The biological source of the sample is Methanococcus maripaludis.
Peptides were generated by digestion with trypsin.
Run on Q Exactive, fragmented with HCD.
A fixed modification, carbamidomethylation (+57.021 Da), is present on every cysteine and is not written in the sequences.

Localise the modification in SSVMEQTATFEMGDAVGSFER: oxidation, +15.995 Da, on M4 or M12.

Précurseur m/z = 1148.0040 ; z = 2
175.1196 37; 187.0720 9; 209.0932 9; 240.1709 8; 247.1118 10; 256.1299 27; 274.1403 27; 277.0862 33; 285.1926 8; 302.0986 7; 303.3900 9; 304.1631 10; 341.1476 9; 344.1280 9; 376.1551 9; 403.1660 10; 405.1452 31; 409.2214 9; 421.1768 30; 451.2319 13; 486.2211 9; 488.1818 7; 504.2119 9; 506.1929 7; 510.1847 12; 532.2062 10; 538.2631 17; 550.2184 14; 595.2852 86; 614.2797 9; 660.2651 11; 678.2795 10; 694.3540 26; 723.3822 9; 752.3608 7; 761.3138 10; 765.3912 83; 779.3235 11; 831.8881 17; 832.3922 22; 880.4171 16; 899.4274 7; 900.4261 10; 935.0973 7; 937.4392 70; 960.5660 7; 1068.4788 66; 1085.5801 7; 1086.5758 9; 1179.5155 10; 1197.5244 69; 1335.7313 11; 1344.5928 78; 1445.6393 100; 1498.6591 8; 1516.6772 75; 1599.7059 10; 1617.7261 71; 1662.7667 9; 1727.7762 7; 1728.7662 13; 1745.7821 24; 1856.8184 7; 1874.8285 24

Site: M4. Peptide: SSVM[+15.9949]EQTATFEMGDAVGSFER. y12 at 1344.5928, y13 at 1445.6393 and y14 at 1516.6772 can be matched with the modification on M4, but not with it on M12.

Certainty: 99%
Peaks accounted for:
- 175.12: y1
- 187.07: int DA
- 247.11: int VM[+15.9949]
- 256.13: b3-H2O
- 274.14: b3
- 277.09: int M[+15.9949]E
- 304.16: y2
- 376.16: int VM[+15.9949]E
- 403.17: b4-H2O
- 405.15: int M[+15.9949]EQ
- 421.18: b4
- 451.23: y3
- 486.22: b5-CH4SO
- 504.21: int VM[+15.9949]EQ
- 506.19: int M[+15.9949]EQT
- 532.21: b5-H2O
- 538.26: y4
- 550.22: b5
- 595.29: y5
- 614.28: b6-CH4SO
- 660.27: b6-H2O
- 678.28: b6
- 694.35: y6
- 761.31: b7-H2O
- 765.39: y7
- 779.32: b7
- 880.42: y8
- 937.44: y9
- 1068.48: y10
- 1179.52: y11-H2O
- 1197.52: y11
- 1344.59: y12
- 1445.64: y13
- 1498.66: y14-H2O
- 1516.68: y14
- 1599.71: y15-H2O
- 1617.73: y15
- 1727.78: y16-H2O
- 1728.77: y16-NH3
- 1745.78: y16
- 1856.82: y17-H2O
- 1874.83: y17